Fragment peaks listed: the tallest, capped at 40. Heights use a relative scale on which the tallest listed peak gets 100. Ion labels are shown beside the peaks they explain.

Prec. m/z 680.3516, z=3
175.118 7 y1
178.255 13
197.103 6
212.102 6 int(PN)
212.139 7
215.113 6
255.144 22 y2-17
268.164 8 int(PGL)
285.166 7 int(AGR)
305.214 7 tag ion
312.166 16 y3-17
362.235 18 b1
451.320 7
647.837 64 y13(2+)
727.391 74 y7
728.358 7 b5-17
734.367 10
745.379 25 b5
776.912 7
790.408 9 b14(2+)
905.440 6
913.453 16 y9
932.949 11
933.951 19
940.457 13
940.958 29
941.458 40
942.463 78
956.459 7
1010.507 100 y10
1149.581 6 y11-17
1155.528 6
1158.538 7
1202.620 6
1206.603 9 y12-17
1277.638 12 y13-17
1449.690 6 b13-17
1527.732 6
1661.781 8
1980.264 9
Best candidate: [TMTpro]-GPNGDAGRPGEPGLMGPR - high, 90%
Mods: a TMTpro tag on the N-terminus; Formula: C79[13C]7H140N26[15N]2O27S; Theoretical neutral mass: 2038.0339 Da; Precursor mass error: -0.5 ppm; Share of listed intensity explained: 58%; Cleavages seen: 7 of 17; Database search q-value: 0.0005; Source protein: Collagen alpha-2(I) chain (COL1A2, P08123); Protein positions: 433-450; Neutral mass: 2038.033 Da; Order not fixed by the main ion series: P2-D5, A6-R8, G10-E11, P12-L14, M15-P17

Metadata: The material is from Homo sapiens. The study asks whether the natural product sanglifehrin A, which targets the collagen chaperone cyclophilin B, reduces collagen secretion by activated myofibroblasts. The secreted proteins of TGF-beta1-stimulated IMR-90 lung fibroblasts, with and without sanglifehrin A, were profiled by TMT-labelled quantitative proteomics. Each run holds a fraction of one multiplexed pool. Sample details: strain: IMR-90; material: lung fibroblast culture supernatant (secretome); method: TMT multiplexed, Orbitrap Fusion Lumos; extract: tryptic peptides. The sample was digested using trypsin.